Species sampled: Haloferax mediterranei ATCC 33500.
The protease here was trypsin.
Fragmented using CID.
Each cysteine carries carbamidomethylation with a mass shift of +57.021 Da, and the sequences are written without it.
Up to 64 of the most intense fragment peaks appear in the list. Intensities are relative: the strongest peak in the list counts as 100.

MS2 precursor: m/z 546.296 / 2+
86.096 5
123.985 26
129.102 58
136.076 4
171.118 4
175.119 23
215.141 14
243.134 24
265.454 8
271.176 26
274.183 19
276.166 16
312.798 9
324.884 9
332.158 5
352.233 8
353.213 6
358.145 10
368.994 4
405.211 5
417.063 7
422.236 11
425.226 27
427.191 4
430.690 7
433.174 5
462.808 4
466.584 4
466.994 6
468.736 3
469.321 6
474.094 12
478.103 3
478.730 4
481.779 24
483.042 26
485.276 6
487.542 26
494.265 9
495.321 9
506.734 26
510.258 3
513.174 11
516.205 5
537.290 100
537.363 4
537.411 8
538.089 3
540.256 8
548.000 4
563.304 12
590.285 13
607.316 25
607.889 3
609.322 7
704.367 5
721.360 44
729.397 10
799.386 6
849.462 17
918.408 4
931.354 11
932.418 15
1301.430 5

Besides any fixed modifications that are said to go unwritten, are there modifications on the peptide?
No, nothing to report.

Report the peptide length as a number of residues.
The peptide has 9 residues.

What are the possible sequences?
  EIKNPAYTR (very strong)

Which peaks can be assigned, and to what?
prec-18(2+) at 537.290 | y(6) at 721.360 | y(7)(2+) at 425.226 | y(5) at 607.316 | y(8)(2+) at 481.779 | b(2) at 243.134 | y(1) at 175.119 | y(7) at 849.462 | y(2) at 276.166 | a(2) at 215.141 | y(5)-17 at 590.285 | b(3)-18 at 353.213 | b(4) at 485.276 | b(7)-17 at 799.386 | Imm-L/I at 86.096 | PAY internal at 332.158 | Imm-Y at 136.076 | y(4) at 510.258

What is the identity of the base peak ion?
m/z: 537.290 | Ion: prec-18(2+) | Description: the whole peptide after loss of water